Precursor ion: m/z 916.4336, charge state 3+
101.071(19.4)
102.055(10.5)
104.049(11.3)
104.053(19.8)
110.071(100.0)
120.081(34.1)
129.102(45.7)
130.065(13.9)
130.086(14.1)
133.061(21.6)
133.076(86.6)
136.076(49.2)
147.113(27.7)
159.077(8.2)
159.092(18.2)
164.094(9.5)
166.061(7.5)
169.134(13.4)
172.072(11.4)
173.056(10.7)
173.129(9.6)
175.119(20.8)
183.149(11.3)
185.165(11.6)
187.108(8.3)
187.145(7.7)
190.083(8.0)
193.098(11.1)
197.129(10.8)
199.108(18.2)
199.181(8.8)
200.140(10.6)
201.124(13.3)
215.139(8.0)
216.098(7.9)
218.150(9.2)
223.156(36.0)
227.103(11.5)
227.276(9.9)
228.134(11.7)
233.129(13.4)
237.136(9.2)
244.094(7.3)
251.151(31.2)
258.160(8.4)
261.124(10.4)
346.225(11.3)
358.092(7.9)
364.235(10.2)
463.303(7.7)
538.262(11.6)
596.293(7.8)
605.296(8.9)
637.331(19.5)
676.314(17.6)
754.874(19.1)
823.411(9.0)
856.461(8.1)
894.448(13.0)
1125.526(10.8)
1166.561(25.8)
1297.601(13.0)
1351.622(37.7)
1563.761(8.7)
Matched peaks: 101.071 Imm-Q, 102.055 Imm-E, 104.053 Imm-M, 110.071 Imm-H, 129.102 y1-H2O, 130.086 y1-NH3, 136.076 Imm-Y, 147.113 y1, 159.077 a2, 159.092 Imm-W, 172.072 internal GGG, 200.140 y2-H2O, 201.124 y2-NH3, 216.098 internal TGG, 218.150 y2, 261.124 b5-NH3++, 538.262 b5, 637.331 b6, 676.314 y11++, 823.411 b7, 894.448 b8, 1125.526 y9, 1166.561 b12, 1297.601 b13, 1351.622 y11
Likeliest peptide: N[+0.9840]ATHLVWATGGGMVPEEEMNQYLAK
Chance of being right: 85%
Chemical formula: C120H183N31O39S2 | Calculated mass: 2746.2731 Da | Order taken from the database: N1-L5, T9-G12, P15-E16, E17-L23

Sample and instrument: Cleavage enzyme: trypsin. For these spectra the fragmentation method was HCD.